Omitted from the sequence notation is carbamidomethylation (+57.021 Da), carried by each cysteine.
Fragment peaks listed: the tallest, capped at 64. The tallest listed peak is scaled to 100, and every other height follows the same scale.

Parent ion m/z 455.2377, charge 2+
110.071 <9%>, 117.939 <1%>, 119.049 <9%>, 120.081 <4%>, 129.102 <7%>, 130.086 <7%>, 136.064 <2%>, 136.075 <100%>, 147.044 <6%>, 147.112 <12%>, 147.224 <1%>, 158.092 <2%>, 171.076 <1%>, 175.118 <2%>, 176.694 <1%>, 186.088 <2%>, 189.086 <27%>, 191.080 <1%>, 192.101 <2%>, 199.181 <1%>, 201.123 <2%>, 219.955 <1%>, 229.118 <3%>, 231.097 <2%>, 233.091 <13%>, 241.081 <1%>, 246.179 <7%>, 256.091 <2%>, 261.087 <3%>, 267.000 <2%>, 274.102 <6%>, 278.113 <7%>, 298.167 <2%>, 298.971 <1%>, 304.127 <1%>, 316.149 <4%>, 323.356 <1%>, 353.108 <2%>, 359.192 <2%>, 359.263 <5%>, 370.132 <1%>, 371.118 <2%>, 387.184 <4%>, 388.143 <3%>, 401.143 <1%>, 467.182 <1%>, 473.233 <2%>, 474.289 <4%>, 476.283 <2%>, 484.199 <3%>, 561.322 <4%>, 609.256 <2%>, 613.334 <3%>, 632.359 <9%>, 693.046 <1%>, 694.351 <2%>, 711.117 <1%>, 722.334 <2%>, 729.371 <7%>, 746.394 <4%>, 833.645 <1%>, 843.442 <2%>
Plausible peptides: {"YNASDLVK": 0.99}
Modified residues: none
Molecular formula: C40H64N10O14
Calculated monoisotopic mass: 908.4603 Da
Mass error: +0.5 ppm
Bond coverage: 7 of 7
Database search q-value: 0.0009
Marked peaks:
| m/z | ion |
|---|---|
| 129.10 | y1-H2O |
| 130.09 | y1-NH3 |
| 136.08 | imm Y |
| 147.11 | y1 |
| 158.09 | int NA-CO |
| 186.09 | int NA |
| 201.12 | int DL-CO |
| 229.12 | int DL |
| 246.18 | y2 |
| 256.09 | int ASD-H2O |
| 261.09 | b2-NH3 |
| 274.10 | int ASD |
| 278.11 | b2 |
| 316.15 | int SDL |
| 359.26 | y3 |
| 387.18 | int ASDL |
| 388.14 | int NASD |
| 474.29 | y4 |
| 561.32 | y5 |
| 632.36 | y6 |
| 729.37 | y7-NH3 |
| 746.39 | y7 |

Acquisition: The protease used was trypsin. MS/MS on Q Exactive, fragmentation by HCD.